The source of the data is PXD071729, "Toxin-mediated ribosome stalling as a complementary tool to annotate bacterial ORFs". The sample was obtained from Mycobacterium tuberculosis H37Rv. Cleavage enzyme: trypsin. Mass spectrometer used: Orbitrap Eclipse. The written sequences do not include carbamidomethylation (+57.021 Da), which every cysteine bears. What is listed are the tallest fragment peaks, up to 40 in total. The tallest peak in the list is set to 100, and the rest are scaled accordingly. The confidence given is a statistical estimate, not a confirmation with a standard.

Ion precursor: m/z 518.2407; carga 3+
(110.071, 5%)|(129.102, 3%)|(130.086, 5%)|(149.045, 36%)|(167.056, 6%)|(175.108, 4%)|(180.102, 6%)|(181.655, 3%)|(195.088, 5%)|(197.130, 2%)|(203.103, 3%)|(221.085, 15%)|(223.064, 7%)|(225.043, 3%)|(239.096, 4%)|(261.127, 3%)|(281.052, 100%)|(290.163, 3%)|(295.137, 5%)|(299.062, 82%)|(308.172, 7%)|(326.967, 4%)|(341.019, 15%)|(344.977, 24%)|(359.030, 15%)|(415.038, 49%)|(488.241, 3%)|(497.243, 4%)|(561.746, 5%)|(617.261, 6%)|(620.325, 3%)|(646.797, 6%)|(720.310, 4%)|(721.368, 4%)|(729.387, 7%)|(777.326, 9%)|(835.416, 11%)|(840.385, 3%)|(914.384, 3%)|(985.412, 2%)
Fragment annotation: {"y7": 777.326, "y8": 914.384, "y9": 985.412, "y10^2": 561.746, "y12^2": 646.797, "y13^2": 720.310, "b2": 261.127, "y1-H2O": 129.102, "y1-NH3": 130.086, "b2-CH4SO": 197.130, "imm H": 110.071}
First choice: LM(ox)AVHAHPDDESSK
Confidence: 90%
Runners-up: nothing close
Modified residues: oxidation on M2; Calculated monoisotopic mass: 1551.6988 Da; Mass error: +1.0 ppm; Share of listed intensity explained: 10%; Bonds covered: 6 of 13; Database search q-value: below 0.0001; Precursor neutral mass: 1551.700 Da